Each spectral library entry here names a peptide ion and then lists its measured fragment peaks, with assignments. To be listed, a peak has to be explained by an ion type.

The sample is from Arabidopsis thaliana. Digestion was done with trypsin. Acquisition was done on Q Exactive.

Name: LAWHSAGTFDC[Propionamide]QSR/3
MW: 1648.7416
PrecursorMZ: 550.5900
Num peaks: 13
390.214 24 y3
508.272 8 b4
547.229 7 y4-NH3
564.257 69 y4
595.303 6 b5
631.270 12 y11-H2O²⁺
640.285 13 y11²⁺
679.283 100 y5
723.360 16 b7
806.400 31 b8-H2O
824.402 22 b8
826.346 35 y6
1142.493 30 y10
Est. probability: 90%